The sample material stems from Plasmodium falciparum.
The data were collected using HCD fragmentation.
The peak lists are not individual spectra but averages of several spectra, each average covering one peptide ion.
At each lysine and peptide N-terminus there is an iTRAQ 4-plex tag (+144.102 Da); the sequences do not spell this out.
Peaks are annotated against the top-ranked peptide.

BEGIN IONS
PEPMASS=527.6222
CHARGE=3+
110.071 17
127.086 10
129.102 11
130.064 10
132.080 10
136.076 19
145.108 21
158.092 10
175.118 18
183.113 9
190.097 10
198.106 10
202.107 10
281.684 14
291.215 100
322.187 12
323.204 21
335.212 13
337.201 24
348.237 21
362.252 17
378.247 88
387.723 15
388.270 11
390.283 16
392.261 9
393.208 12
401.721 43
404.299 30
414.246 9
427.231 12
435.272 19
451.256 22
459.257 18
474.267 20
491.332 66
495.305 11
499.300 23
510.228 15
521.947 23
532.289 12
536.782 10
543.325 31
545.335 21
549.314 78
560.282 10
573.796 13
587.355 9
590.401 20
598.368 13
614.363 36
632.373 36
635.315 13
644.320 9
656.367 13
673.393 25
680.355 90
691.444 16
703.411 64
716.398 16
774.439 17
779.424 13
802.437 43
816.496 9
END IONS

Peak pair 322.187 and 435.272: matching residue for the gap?
Difference 113.085, in line with leucine or isoleucine (L/I) (residue mass 113.084).

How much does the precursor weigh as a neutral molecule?
Applying (m/z − 1.00728) × 3 yields 1579.845 Da.

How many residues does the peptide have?
The peptide is 11 residues long.

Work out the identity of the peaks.
m/z 680.355: y5
m/z 549.314: y4
m/z 802.437: b5
m/z 401.721: b5²⁺
m/z 673.393: b4
m/z 337.201: b4²⁺
m/z 521.947: prec-NH3³⁺
m/z 451.256: b6²⁺
m/z 145.108: tag ion
m/z 545.335: b3
m/z 435.272: y3
m/z 175.118: y1
m/z 774.439: a5
m/z 573.796: b8²⁺
m/z 779.424: y6
m/z 656.367: b4-NH3
m/z 322.187: y2
m/z 393.208: b5-NH3²⁺
m/z 532.289: y4-NH3
m/z 158.092: y1-NH3

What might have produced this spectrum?
RIMQEVMNIFR, probability 99%

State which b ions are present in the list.
b3, b4, b5, b6 and b8.